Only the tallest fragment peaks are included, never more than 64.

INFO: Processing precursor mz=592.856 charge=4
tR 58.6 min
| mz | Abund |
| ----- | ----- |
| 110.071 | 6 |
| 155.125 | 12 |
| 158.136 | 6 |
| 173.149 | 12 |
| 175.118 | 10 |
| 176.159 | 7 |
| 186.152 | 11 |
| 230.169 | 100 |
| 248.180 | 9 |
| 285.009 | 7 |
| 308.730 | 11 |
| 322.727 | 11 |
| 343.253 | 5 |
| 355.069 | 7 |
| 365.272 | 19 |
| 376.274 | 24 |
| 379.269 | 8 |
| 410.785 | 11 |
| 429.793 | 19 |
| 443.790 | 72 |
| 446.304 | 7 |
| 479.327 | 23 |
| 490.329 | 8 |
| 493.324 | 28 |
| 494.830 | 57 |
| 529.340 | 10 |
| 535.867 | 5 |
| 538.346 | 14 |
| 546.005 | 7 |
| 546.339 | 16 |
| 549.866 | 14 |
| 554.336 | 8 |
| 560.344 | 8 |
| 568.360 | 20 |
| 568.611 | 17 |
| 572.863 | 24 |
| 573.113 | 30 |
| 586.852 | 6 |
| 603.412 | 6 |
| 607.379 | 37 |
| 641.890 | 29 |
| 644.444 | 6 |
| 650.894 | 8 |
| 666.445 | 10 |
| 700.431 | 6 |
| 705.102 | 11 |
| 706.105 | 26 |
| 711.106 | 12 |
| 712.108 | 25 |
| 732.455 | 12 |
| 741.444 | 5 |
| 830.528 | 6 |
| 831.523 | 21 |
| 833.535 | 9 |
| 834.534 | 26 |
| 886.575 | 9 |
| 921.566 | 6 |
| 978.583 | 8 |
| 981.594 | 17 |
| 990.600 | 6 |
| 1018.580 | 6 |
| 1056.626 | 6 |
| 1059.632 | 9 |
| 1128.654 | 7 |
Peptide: (tmt)-GK(tmt)IEVLDS(ph)PASK(tmt)K(tmt)
Confidence: near certain, 99%
Mods: a TMT 6/10/11-plex tag on the N-terminus, a TMT 6/10/11-plex tag on K2, phosphorylation on S8, a TMT 6/10/11-plex tag on K12 and a TMT 6/10/11-plex tag on K13
Molecular formula: C92[13C]16H187N20[15N]4O31P
Theoretical neutral mass: 2367.3950 Da
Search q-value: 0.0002
Source protein: NOP protein chaperone 1 (NOPCHAP1, Q8N5I9)
Location: 171-183
Peak annotations: 376.27 y1; 410.79 y3++; 446.30 y4++; 494.83 y5++; 644.44 b2; 322.73 b2++; 379.27 b3++; 886.58 b4; 443.79 b4++; 493.32 b5++; 549.87 b6++; 607.38 b7++; 529.34 y6-H3PO4++; 586.85 y7-H3PO4++; 641.89 b8-H3PO4++; 568.36 p-H3PO4++++; 230.17 whole tag; 568.61 p-H3PO4++++ 13C

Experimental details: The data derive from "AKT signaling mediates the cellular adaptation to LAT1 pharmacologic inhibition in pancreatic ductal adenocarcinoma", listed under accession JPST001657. Source species: Homo sapiens. Digest: trypsin. Which instrument? Q Exactive.